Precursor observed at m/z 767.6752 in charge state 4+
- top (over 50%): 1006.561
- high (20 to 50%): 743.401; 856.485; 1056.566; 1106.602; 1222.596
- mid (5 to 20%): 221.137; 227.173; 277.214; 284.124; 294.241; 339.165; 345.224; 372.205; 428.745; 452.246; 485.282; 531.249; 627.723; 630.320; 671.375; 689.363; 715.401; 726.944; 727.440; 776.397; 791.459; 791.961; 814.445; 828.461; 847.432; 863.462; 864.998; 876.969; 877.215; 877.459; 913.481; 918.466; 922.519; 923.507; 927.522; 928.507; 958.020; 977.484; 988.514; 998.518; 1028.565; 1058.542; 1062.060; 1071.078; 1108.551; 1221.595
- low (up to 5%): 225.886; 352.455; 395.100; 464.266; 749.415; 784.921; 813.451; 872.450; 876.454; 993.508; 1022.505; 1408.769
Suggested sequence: TRTGDVLLAEPADFESLLLSRPVLEGLR (fairly high, 90%)
Modified residues: none | Molecular formula: C136H227N37O43 | Bond coverage: 12 of 27 | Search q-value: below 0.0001 | Order not fixed by the main ion series: T1-D5, S16-E25, G26-R28
Assigned peaks: 227.17: LL internal, 284.12: PAD internal, 345.22: y3, 372.21: b7^2, 428.75: b8^2, 464.27: b9^2, 531.25: b5, 630.32: b6, 671.38: y18^3, 726.94: y13^2, 727.44: y13^2 isotope, 743.40: b7, 791.46: y14^2, 791.96: y14^2 isotope, 813.45: y22^3, 856.49: b8, 865.00: y15^2, 922.52: y16^2, 927.52: b9, 958.02: y17^2, 1006.56: y18^2, 1028.57: a10, 1056.57: b10, 1062.06: y19-H2O^2, 1071.08: y19^2, 1106.60: y20^2

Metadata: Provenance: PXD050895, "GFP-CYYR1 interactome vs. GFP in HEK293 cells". The biological source of the sample is Homo sapiens. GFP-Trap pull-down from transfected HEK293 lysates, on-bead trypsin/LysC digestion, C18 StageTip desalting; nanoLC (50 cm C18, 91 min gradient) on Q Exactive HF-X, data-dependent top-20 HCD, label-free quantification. The sample: strain: HEK293; material: cell lysate; extract: GFP-Trap affinity pull-down. Digestion protease: trypsin. The mass spectrometer used was Q Exactive HF-X, with HCD as the fragmentation method.